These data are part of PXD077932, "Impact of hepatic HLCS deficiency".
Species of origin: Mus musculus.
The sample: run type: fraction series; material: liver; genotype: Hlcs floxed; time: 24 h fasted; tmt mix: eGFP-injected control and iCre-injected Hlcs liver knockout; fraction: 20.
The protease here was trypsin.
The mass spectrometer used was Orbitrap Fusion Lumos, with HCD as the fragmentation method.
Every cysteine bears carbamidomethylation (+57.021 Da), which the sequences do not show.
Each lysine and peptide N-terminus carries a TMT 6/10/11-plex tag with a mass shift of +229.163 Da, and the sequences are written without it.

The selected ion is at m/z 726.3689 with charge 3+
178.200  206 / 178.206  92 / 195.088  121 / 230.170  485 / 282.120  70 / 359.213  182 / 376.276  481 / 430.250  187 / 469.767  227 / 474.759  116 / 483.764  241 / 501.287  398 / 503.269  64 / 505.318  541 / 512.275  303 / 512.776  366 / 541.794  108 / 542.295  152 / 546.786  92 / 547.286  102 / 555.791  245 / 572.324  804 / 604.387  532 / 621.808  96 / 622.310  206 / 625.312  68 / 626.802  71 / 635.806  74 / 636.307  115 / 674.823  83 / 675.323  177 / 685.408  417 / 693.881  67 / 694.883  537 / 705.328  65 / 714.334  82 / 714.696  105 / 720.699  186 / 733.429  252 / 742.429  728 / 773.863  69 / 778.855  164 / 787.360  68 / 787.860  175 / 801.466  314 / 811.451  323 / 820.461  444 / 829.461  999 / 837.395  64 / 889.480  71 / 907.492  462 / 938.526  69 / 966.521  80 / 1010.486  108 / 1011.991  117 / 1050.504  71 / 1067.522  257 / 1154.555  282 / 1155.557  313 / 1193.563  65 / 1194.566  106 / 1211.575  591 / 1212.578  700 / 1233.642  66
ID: EAAALGSHGSCSSEVEK [99%]
Monoisotopic mass: 2176.0836 Da
Mass error: +0.6 ppm
Explained intensity: 80%
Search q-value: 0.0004
Source protein: V-type proton ATPase subunit G 1 (Atp6v1g1, Q9CR51)
Protein positions: 59-75
Protein's organism: Mus musculus
Measured neutral mass: 2176.085 Da
Order taken from the database: none
Explained peaks:
- internal HG, 195.088
- cleaved tag, 230.170
- internal GSH, 282.120
- b1+, 359.213
- y1+, 376.276
- b2+, 430.250
- b8-H2O++, 474.759
- b8++, 483.764
- b3+, 501.287
- b9-H2O++, 503.269
- y2+, 505.318
- b9++, 512.275
- b9++ M+1, 512.776
- b10-H2O++, 546.786
- b10-H2O++ M+1, 547.286
- b10++, 555.791
- b4+, 572.324
- y3+, 604.387
- b11-H2O++, 626.802
- b11++, 635.806
- b11++ M+1, 636.307
- y10++, 674.823
- b5+, 685.408
- p-NH3+++, 720.699
- y4+, 733.429
- b6+, 742.429
- b14++, 787.360
- a7+, 801.466
- b7-H2O+, 811.451
- y5+, 820.461
- b7+, 829.461
- y6-H2O+, 889.480
- y6+, 907.492
- a8+, 938.526
- b8+, 966.521
- y7-NH3+, 1050.504
- y7+, 1067.522
- y8+, 1154.555
- y8+ M+1, 1155.557
- y9-H2O+, 1193.563
- y9+, 1211.575
- y9+ M+1, 1212.578